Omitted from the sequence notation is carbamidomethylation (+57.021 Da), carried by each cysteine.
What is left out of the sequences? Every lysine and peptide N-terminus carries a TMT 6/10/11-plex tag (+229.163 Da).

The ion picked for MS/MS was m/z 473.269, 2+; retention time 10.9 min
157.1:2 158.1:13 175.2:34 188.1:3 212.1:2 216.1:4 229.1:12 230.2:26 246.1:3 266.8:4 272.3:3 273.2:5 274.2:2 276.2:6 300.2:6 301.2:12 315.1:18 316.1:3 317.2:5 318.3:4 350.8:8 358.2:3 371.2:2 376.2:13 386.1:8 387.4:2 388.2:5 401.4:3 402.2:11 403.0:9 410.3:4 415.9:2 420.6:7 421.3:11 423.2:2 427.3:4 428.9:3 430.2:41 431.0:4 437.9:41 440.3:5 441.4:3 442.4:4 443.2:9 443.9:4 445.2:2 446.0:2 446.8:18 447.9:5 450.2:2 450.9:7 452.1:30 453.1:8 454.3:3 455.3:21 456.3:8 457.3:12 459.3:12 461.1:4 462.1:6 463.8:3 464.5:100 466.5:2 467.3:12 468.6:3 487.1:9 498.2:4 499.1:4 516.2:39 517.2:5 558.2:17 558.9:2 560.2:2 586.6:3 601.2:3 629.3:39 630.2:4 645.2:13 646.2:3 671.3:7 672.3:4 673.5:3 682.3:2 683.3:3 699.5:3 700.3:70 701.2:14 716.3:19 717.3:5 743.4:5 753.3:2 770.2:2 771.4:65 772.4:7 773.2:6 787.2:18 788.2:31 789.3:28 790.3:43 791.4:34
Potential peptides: {"AEQAAAR": 0.99}
Modifications: only the fixed ones | Cleavages seen: 6 of 6 | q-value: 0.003 | Protein match: TATA element modulatory factor (Tmf1, B9EKI3) | Protein positions: 726-732 | Stretches of unproven order: none
Peak annotations: 157.1 y1-H2O, 158.1 y1-NH3, 175.2 y1, 229.1 y2-NH3, 246.1 y2, 273.2 a1, 301.2 b1, 317.2 y3, 371.2 y4-NH3, 388.2 y4, 402.2 a2, 430.2 b2, 431.0 b2 isotope, 464.5 prec-H2O++, 516.2 y5, 517.2 y5 isotope, 558.2 b3, 629.3 b4, 630.2 b4 isotope, 645.2 y6, 646.2 y6 isotope, 682.3 b5-H2O, 683.3 b5-NH3, 700.3 b5, 701.2 b5 isotope, 771.4 b6, 772.4 b6 isotope

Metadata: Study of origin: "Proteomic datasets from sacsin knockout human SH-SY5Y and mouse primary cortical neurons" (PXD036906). The biological material was derived from Mus musculus. The study asks how loss of sacsin, the protein mutated in the inherited cerebellar ataxia ARSACS, causes cellular deficits. Sacsin knockout and wild type human SH-SY5Y cells and mouse primary cortical neurons were profiled by proteome, phosphoproteome, kinome and surfaceome analyses. The single run here is a TMT-multiplexed primary neuron proteome search result that combines both genotypes. Protein digestion was performed with trypsin. The fragmentation method was CID. Fragment masses are of low resolution, good to about 0.5 m/z.